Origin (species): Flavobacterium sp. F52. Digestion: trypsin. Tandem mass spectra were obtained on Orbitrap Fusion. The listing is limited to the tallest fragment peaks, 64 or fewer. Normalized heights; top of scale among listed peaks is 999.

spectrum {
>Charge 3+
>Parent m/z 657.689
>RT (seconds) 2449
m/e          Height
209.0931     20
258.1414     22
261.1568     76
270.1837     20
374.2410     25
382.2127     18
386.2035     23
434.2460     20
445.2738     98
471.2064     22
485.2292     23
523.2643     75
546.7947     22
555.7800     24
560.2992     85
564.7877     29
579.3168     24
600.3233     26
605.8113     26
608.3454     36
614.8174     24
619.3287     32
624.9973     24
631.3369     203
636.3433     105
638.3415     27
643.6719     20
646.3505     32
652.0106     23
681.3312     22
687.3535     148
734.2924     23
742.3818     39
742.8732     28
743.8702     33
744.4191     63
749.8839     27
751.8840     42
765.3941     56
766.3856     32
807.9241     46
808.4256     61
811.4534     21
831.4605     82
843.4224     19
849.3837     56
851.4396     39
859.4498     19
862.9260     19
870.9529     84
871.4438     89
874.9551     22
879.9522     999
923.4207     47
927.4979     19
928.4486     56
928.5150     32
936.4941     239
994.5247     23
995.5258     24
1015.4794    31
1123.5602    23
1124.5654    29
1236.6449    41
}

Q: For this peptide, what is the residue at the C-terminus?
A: Lysine, written K.

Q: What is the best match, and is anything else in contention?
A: VIGSIQHLEYSIADAINK [99%]

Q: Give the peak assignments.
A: 261.1568: y2, 374.2410: y3, 445.2738: y4, 560.2992: y5, 631.3369: y6, 744.4191: y7, 831.4605: y8, 994.5247: y9, 1123.5602: y10, 1236.6449: y11, 687.3535: y12^2, 807.9241: y14^2, 851.4396: y15^2, 879.9522: y16^2, 936.4941: y17^2, 270.1837: b3, 742.3818: y13-H2O^2, 742.8732: y13-NH3^2, 870.9529: y16-H2O^2, 871.4438: y16-NH3^2, 927.4979: y17-H2O^2, 605.8113: b11-NH3^2, 652.0106: parent-NH3^3, 386.2035: int(GSIQ), 808.4256: y14^2+i, 995.5258: y9+i, 1124.5654: y10+i